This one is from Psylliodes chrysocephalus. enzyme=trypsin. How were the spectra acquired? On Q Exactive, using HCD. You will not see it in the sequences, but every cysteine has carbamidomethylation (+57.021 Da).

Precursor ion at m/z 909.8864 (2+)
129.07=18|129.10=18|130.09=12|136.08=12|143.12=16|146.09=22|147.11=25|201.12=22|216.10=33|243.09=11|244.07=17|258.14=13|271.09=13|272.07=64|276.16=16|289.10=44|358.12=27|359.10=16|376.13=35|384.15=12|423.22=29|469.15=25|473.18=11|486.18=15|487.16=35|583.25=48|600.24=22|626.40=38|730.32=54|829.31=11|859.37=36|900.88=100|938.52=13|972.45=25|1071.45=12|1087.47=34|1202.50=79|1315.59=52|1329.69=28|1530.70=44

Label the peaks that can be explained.
y1+ +K = 147.11; y2+ +E = 276.16; y3+ +F = 423.22; y4+ +C = 583.25; y5+ +F = 730.32; y6+ +E = 859.37; y7+ +L = 972.45; y8+ +D = 1087.47; y9+ +D = 1202.50; y10+ +L = 1315.59; b2+ +QC = 289.10; b3+ +S = 376.13; y1-H2O+ = 129.10; y1-NH3+ = 130.09; y2-H2O+ = 258.14; b2-H2O+ = 271.09; b2-NH3+ = 272.07; b3-H2O+ = 358.12; b3-NH3+ = 359.10; b4-H2O+ = 486.18; b4-NH3+ = 487.16; b5-NH3+ = 600.24; b9-H2O+ = 1071.45; p-H2O++ = 900.88; internal SQ = 216.10; internal DDLE = 473.18

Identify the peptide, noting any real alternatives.
QCSQLDDLEFCFEK, 0.99